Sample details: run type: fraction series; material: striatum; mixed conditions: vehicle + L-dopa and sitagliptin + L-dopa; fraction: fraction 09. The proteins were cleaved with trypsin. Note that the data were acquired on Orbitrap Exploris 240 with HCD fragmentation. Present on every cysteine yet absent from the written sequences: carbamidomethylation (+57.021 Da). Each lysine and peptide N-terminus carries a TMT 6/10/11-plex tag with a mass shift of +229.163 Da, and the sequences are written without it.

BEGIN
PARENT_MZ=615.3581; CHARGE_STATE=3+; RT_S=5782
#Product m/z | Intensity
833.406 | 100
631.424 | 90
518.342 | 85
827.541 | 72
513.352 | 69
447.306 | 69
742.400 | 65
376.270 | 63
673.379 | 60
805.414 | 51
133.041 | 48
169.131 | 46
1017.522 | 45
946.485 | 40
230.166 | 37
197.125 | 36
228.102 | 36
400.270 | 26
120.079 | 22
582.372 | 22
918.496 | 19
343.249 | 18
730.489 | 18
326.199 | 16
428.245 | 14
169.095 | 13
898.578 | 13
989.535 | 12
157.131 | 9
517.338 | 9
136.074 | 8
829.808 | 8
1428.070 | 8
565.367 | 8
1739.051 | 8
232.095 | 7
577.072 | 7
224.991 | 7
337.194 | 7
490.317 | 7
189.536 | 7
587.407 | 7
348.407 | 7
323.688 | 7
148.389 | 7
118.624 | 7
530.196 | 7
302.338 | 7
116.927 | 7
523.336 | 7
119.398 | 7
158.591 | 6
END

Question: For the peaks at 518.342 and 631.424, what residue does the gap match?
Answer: Delta = 113.082; match: leucine or isoleucine (L/I) (residue mass 113.084).

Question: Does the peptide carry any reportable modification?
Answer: No modification to report.

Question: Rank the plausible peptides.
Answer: IGLCCIAPVLAAK
Confidence: near certain
Could also be: nothing close

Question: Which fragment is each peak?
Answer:
133.041 → imm C(cam)
169.095 → internal-AP
169.131 → internal-PV-CO
197.125 → internal-PV
230.166 → cleaved tag
343.249 → b1
376.270 → y1
400.270 → b2
447.306 → y2
513.352 → b3
518.342 → y3
631.424 → y4
673.379 → b4
730.489 → y5
805.414 → a5
827.541 → y6
833.406 → b5
898.578 → y7
918.496 → a6
946.485 → b6
989.535 → a7
1017.522 → b7

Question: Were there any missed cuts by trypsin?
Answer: Missed sites: 0.

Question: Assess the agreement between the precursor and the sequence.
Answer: -16.5 ppm, based on a calculated m/z of 615.3683.